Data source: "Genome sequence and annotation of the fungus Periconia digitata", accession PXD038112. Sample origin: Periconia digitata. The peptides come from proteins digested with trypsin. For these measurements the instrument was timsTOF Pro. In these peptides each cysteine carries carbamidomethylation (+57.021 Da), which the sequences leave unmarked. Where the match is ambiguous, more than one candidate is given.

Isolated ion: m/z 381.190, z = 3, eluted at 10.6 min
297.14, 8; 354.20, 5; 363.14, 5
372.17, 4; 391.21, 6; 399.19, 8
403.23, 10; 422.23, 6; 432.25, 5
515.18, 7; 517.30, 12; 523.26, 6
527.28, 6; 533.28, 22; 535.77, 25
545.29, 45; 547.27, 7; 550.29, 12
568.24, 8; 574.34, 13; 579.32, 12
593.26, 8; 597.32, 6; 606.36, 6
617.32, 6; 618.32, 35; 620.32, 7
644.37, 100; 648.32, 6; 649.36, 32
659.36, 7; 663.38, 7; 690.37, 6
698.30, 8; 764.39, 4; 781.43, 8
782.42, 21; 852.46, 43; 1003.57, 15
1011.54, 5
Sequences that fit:
  ASMAHVEQIR, probability 0.98
Modified residues: none
Calculated monoisotopic mass: 1140.5710 Da
Share of listed intensity explained: 42%
Bond coverage: 5 of 9
Order not shown by the fragments: S2-M3, E7-R10
Peak identities:
297.14, 8 [none]; 354.20, 5 [none]; 363.14, 5 [none]
372.17, 4 [none]; 391.21, 6 [y6^2]; 399.19, 8 [none]
403.23, 10 [none]; 422.23, 6 [none]; 432.25, 5 [none]
515.18, 7 [none]; 517.30, 12 [none]; 523.26, 6 [none]
527.28, 6 [y4-H2O]; 533.28, 22 [none]; 535.77, 25 [y9^2]
545.29, 45 [y4]; 547.27, 7 [none]; 550.29, 12 [none]
568.24, 8 [none]; 574.34, 13 [none]; 579.32, 12 [none]
593.26, 8 [none]; 597.32, 6 [none]; 606.36, 6 [none]
617.32, 6 [none]; 618.32, 35 [none]; 620.32, 7 [none]
644.37, 100 [y5]; 648.32, 6 [none]; 649.36, 32 [none]
659.36, 7 [none]; 663.38, 7 [none]; 690.37, 6 [none]
698.30, 8 [none]; 764.39, 4 [y6-NH3]; 781.43, 8 [y6]
782.42, 21 [none]; 852.46, 43 [y7]; 1003.57, 15 [none]
1011.54, 5 [none]